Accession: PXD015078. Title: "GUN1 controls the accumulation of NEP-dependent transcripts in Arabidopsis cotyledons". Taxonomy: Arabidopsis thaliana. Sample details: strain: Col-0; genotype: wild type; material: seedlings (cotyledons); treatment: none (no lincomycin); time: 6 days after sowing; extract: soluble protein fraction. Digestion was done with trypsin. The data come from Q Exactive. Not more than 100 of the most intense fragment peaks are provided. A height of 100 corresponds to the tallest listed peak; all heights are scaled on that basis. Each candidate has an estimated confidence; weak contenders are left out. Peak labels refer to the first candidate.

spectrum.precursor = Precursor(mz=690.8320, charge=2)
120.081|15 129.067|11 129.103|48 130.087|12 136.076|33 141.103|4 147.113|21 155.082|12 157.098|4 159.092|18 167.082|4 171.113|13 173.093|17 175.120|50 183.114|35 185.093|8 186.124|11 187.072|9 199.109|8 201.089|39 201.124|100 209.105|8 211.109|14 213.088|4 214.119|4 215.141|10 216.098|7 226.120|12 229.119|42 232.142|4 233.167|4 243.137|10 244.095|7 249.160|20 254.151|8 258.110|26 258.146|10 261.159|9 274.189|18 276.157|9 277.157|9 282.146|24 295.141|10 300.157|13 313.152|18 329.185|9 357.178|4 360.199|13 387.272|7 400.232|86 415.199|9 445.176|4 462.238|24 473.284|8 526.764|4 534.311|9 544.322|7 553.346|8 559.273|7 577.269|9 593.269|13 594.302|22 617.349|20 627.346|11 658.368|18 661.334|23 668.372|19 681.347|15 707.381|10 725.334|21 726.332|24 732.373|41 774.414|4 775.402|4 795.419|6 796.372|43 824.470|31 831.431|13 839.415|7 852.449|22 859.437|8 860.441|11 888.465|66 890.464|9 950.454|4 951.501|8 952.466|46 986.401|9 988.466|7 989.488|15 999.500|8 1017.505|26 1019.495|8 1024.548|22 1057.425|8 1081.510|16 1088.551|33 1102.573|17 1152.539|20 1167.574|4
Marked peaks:
201.124: a2
888.465: y8-CH4SO
175.120: y1
952.466: y8
796.372: y6
229.119: b2
732.373: y6-CH4SO
1088.551: y10-CH4SO
1017.505: y9-CH4SO
258.110: internal-AEG
282.146: b3-H2O
1152.539: y10
617.349: y5-CH4SO
274.189: y2
1081.510: y9
681.347: y5
211.109: b2-H2O
360.199: internal-M[Oxidation]IV
300.157: b3
534.311: y4
387.272: y3
357.178: internal-VAEG
First choice: EVAEGVDM[Oxidation]M[Oxidation]IVR
Certainty: confident
Mods: oxidation on M8 and oxidation on M9; Theoretical neutral mass: 1379.6425 Da; Precursor error: +5.0 ppm; Intensity explained: 38%; Backbone bonds with an ion: 9 of 11; Neutral mass: 1379.649 Da